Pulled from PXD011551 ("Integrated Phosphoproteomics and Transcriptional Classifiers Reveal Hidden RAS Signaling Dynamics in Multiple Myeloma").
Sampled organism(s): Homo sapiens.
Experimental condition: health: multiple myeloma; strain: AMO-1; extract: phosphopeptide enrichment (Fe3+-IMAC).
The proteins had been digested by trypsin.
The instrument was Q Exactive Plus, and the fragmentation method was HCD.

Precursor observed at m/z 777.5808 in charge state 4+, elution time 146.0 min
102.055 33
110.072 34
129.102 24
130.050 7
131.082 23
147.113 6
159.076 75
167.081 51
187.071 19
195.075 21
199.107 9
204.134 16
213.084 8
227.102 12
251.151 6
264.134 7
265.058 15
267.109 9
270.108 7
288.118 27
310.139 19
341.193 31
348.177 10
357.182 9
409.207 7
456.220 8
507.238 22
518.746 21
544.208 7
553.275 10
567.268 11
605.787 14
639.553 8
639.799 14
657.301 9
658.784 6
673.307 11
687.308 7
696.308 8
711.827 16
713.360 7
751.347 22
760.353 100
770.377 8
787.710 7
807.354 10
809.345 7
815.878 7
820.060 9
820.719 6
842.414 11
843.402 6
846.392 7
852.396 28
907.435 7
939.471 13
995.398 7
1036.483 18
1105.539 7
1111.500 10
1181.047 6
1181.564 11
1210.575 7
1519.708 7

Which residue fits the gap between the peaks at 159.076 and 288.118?
Observed difference: 129.042. Matching residue: glutamate (E). Residue mass: 129.043.

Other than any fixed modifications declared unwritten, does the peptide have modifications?
Yes; phosphorylation on S5 and phosphorylation on S19.

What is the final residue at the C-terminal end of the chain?
Lysine, K.

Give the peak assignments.
y1 +K (147.113) | y2 +G (204.134) | y3 +H (341.193) | y4 +D (456.220) | y6 +EK (713.360) | y6++ (357.182) | y14++ (809.345) | b2 +TG (159.076) | b3 +E (288.118) | y1-H2O (129.102) | y6-H2O++ (348.177) | y10-H3PO4 (1111.500) | y11-H3PO4 (1210.575) | y11-H3PO4++ (605.787) | y13-H3PO4++ (711.827) | y14-H3PO4 (1519.708) | y14-H3PO4++ (760.353) | b3-H2O (270.108) | b10-H3PO4++ (507.238) | a2 (131.082) | internal GE (187.071) | internal EP-CO (199.107) | internal EP (227.102) | internal LH (251.151) | internal PS(ph) (265.058) | internal HE (267.109) | internal PPD (310.139) | internal PPDV (409.207) | immonium E (102.055) | immonium H (110.072)

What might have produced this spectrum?
TGEPS(ph)PPHDILHEPPDVVS(ph)DDEKDHGK, very high, 99%